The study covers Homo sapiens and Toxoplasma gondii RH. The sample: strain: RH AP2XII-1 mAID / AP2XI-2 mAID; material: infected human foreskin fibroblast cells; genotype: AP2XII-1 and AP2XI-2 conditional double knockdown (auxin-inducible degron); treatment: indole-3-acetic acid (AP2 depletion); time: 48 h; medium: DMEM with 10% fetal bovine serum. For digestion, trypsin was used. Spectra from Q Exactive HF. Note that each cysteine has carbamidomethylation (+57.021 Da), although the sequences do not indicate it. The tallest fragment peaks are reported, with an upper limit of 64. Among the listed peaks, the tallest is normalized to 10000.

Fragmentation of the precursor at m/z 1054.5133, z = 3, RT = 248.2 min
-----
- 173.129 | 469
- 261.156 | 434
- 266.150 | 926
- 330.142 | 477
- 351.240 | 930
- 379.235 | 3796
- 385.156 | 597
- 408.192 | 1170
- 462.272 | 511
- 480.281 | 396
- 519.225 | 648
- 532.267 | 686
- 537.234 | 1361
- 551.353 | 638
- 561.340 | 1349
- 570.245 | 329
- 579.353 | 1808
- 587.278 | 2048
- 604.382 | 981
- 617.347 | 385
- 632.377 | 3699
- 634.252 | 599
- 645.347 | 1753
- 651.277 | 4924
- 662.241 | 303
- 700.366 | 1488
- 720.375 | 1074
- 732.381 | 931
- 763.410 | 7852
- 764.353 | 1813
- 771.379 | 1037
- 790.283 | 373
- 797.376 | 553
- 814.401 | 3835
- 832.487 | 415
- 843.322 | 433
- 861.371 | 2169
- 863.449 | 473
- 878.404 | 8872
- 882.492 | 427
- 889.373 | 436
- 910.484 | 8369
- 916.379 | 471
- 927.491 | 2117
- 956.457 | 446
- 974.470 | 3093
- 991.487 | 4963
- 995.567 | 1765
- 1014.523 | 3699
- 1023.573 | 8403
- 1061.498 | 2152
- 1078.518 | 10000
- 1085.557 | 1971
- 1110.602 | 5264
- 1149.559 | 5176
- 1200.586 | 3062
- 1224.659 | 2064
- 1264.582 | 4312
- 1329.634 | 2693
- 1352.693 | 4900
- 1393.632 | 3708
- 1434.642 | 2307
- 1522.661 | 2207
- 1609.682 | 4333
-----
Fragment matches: 173.13 a2; 261.16 y2; 266.15 internal-PPA; 330.14 internal-SGGQ; 379.24 internal-PPAL; 408.19 y3; 519.23 y4-H2O; 537.23 y4; 551.35 a6; 561.34 b6-H2O; 579.35 b6; 587.28 y5-CH4SO; 634.25 y5-NH3; 645.35 internal-PGVMFL; 651.28 y5; 700.37 y6-CH4SO; 764.35 y6; 814.40 y7-CH4SO; 832.49 b9; 861.37 y7-NH3; 878.40 y7; 889.37 y16-NH3 2+; 927.49 y8-CH4SO; 974.47 y8-NH3; 991.49 y8; 1014.52 y9-CH4SO; 1061.50 y9-NH3; 1078.52 y9; 1085.56 y10-CH4SO; 1110.60 b11; 1149.56 y10; 1200.59 y11-CH4SO; 1264.58 y11; 1329.63 y12-CH4SO; 1393.63 y12; 1522.66 y13; 1609.68 y14
Possible sequences: {"TVPPALPGVMFLSGGQSEEDASLNLNEM(+15.99)NK": "99%"}
Modified residues: oxidation on M28; Formula: C135H217N35O48S2; Calculated mass: 3160.5057 Da; Matched intensity: 66%; Cleavages seen: 16 of 29; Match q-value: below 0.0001; Protein: Fructose-bisphosphate aldolase 1 (ald-1, Q8I8I2); Order not shown by the fragments: T1-L6, P7-V9, M10-F11, L12-Q16, N29-K30